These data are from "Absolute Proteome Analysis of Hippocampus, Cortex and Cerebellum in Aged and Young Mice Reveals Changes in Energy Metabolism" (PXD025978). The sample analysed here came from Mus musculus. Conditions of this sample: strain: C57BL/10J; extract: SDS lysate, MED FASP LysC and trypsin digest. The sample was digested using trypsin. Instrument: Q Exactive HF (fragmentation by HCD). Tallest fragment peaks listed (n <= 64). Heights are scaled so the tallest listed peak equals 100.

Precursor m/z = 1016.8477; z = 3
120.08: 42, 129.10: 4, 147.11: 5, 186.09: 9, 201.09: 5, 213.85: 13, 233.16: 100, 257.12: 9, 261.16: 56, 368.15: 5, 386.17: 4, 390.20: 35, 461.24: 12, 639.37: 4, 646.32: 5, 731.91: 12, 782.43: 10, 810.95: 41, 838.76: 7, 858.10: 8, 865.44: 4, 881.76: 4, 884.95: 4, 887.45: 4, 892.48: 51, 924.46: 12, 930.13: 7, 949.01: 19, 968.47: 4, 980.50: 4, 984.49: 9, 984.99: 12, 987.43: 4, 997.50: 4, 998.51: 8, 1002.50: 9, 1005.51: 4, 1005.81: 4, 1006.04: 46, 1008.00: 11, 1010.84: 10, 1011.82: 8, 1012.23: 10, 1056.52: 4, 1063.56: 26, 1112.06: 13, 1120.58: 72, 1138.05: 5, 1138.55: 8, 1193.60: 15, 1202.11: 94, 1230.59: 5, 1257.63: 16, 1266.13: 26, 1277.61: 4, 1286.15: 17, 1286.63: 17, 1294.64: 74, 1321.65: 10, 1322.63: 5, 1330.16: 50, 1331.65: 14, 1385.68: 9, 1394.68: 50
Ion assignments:
| m/z | ion |
|---|---|
| 120.08 | Imm-F |
| 129.10 | y1-H2O |
| 147.11 | y1 |
| 186.09 | GQ internal |
| 201.09 | EA internal |
| 233.16 | a2 |
| 257.12 | AGQ internal |
| 261.16 | b2 |
| 386.17 | EAGQ internal |
| 390.20 | b3 |
| 461.24 | b4 |
| 646.32 | b6 |
| 731.91 | y13++ |
| 782.43 | y14++ |
| 810.95 | y15++ |
| 892.48 | y16++ |
| 930.13 | y25+++ |
| 949.01 | y17++ |
| 1006.04 | y18++ |
| 1010.84 | precursor-H2O+++ |
| 1063.56 | y19++ |
| 1112.06 | y20-NH3++ |
| 1120.58 | y20++ |
| 1193.60 | y21-NH3++ |
| 1202.11 | y21++ |
| 1257.63 | y22-NH3++ |
| 1266.13 | y22++ |
| 1286.15 | y23-NH3++ |
| 1294.64 | y23++ |
| 1321.65 | y24-NH3++ |
| 1330.16 | y24++ |
| 1385.68 | y25-H2O++ |
| 1394.68 | y25++ |
ID: FIEAGQYNDNLYGTSVQSVRFVAERGK
Estimated probability: 99%
PTMs: none
Formula: C135H206N38O43
Precursor error: +3.7 ppm
Intensity explained: 81%
Bond coverage: 14 of 26